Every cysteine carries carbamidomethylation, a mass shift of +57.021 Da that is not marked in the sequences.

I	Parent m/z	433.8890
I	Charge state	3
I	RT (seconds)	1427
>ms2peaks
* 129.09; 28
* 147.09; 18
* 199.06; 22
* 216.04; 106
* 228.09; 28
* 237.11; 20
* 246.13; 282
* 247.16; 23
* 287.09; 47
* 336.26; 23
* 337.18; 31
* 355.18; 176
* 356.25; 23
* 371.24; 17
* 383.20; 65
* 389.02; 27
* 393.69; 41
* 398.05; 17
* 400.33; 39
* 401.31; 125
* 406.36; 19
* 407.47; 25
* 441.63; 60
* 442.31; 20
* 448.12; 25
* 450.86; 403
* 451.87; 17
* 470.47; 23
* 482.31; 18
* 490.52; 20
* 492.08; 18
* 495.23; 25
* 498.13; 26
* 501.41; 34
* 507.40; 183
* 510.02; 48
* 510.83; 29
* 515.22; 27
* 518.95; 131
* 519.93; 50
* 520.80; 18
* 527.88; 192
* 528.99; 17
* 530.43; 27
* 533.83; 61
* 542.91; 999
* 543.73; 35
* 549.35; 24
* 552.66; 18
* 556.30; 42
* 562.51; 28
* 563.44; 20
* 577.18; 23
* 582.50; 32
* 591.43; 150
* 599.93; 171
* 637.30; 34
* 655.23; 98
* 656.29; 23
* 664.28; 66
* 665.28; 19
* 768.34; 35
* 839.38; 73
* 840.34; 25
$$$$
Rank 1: TNALVHSESDVK (99%)
Elemental formula: C54H90N16O21; Precursor mass error: -1.1 ppm; Share of listed intensity explained: 63%; From protein: Gamma-aminobutyric acid receptor subunit alpha-4 (Gabra4, Q9D6F4); Protein's organism: Mus musculus
Ion assignments: 147.09 [y1+], 246.13 [y2+], 448.12 [y4+], 664.28 [y6+], 401.31 [y7++], 450.86 [y8++], 507.40 [y9++], 542.91 [y10++], 599.93 [y11++], 216.04 [b2+], 287.09 [b3+], 527.88 [b10++], 129.09 [y1-H2O+], 228.09 [y2-H2O+], 199.06 [b2-NH3+], 383.20 [b4-NH3+], 518.95 [b10-H2O++], 665.28 [y6+ isotope]

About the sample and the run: The study covers Mus musculus and Rattus norvegicus. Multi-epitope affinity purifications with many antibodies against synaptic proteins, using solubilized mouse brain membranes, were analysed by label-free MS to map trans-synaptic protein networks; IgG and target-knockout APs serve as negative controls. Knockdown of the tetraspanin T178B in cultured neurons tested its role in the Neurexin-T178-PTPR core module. Sample details: material: brain membrane fraction; treatment: affinity purification with anti-GBRA1; method: Orbitrap Elite, CID top10. The protease used was trypsin. Fragment tolerance: 0.5 m/z.